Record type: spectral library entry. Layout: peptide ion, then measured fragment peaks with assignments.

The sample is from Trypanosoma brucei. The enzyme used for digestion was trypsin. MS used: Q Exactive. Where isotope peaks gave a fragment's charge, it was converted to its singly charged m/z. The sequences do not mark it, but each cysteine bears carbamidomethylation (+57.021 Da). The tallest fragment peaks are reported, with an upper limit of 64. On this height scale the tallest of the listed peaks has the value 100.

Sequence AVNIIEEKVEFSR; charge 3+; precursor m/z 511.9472
101.071	18	?
102.055	12	immonium E
110.072	20	?
115.087	8	?
120.081	44	immonium F
129.066	6	?
129.103	56	?
130.066	26	?
130.087	18	?
131.118	18	?
136.076	63	?
143.118	100	a2
145.098	7	?
147.113	21	?
155.118	9	?
157.134	12	?
159.092	16	?
169.134	7	?
171.113	34	b2
173.129	18	?
175.119	32	y1
183.113	11	?
185.128	5	?
185.165	16	?
187.144	8	?
197.128	5	?
199.180	14	?
200.102	7	?
200.139	62	internal NI-CO
201.124	15	?
207.112	7	?
213.159	9	?
214.119	9	internal VN
215.139	14	internal IE-CO
217.137	6	?
225.123	9	internal IE-H2O
228.134	39	internal NI
231.114	7	?
240.134	10	?
242.150	30	?
243.133	8	internal IE
244.165	11	?
249.124	6	?
285.156	17	b3
339.202	11	?
409.219	17	y3
538.264	27	y4
538.730	7	?
560.278	27	?
582.359	14	?
634.304	5	?
637.331	35	y5
669.389	11	?
673.847	8	y11-NH3^2+
703.406	7	?
765.425	19	y6
782.477	35	?
789.444	9	?
894.471	37	y7
1005.500	27	y8-H2O
1023.509	64	y8
1136.593	86	y9
1249.678	8	y10
1363.722	45	y11
Chance of being right: 99%

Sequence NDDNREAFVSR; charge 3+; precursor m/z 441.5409
101.072	11	?
102.055	13	immonium E
110.072	32	?
112.087	10	immonium R-NH3
115.087	13	?
120.081	71	immonium F
129.066	9	?
129.103	43	?
130.087	9	?
136.076	100	?
141.066	12	?
145.097	14	?
147.113	15	?
157.061	13	?
158.093	18	y1-NH3
173.092	14	?
173.129	15	?
174.087	14	?
175.119	67	y1
184.072	10	?
185.165	13	?
186.088	14	?
202.082	20	a2
232.141	18	?
235.144	34	?
244.165	17	?
251.104	51	?
262.151	31	y2
272.174	13	?
338.183	68	?
347.169	10	?
361.221	48	y3
401.270	9	?
418.206	17	?
428.214	12	?
475.224	15	?
487.300	10	?
508.293	40	y4
541.299	44	?
567.253	47	?
569.296	14	?
579.325	14	y5
581.267	9	?
582.272	10	?
600.384	10	?
601.386	42	?
617.307	19	?
618.310	38	?
645.295	25	?
668.374	12	?
680.338	29	?
695.357	10	?
710.238	9	?
742.458	11	?
764.450	9	?
767.356	10	?
777.354	27	?
864.476	9	y7
880.484	20	?
961.496	9	y8-NH3
978.512	94	y8
1093.542	43	y9
1208.566	43	y10
1218.551	53	?
Chance of being right: 99%